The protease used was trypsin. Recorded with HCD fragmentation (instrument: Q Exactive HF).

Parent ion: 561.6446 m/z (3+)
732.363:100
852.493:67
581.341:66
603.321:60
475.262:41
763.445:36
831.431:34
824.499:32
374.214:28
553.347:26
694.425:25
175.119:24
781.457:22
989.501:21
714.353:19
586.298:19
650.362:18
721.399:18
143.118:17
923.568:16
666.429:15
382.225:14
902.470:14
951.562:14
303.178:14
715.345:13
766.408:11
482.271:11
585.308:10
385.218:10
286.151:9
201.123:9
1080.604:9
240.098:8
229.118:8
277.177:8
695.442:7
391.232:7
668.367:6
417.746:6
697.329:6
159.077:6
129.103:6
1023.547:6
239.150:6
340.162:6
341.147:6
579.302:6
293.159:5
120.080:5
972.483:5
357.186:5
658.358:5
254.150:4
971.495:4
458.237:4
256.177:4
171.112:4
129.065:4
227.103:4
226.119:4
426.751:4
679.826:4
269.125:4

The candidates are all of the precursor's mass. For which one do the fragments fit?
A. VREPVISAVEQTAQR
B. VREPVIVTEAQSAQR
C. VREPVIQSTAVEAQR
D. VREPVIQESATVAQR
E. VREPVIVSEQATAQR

A, sequence VREPVISAVEQTAQR.

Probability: 0.99
What each peak is:
m/z 120.080: b2-NH3^2+
m/z 143.118: int(AV-CO)
m/z 159.077: int(SA)
m/z 171.112: int(AV)
m/z 175.119: y1
m/z 201.123: int(IS)
m/z 227.103: int(EP)
m/z 229.118: int(VE)
m/z 239.150: b2-NH3
m/z 256.177: b2
m/z 286.151: y2-NH3
m/z 293.159: y5-H2O^2+
m/z 303.178: y2
m/z 357.186: y3-NH3
m/z 374.214: y3
m/z 382.225: b7-H2O^2+
m/z 385.218: b3
m/z 391.232: b7^2+
m/z 417.746: b8-H2O^2+
m/z 426.751: b8^2+
m/z 458.237: y4-NH3
m/z 475.262: y4
m/z 482.271: b4
m/z 553.347: a5
m/z 581.341: b5
m/z 585.308: y5-H2O
m/z 586.298: y5-NH3
m/z 603.321: y5
m/z 666.429: a6
m/z 694.425: b6
m/z 714.353: y6-H2O
m/z 732.363: y6
m/z 763.445: b7-H2O
m/z 781.457: b7
m/z 824.499: a8
m/z 831.431: y7
m/z 852.493: b8
m/z 902.470: y8
m/z 923.568: a9
m/z 951.562: b9
m/z 971.495: y9-H2O
m/z 972.483: y9-NH3
m/z 989.501: y9
m/z 1080.604: b10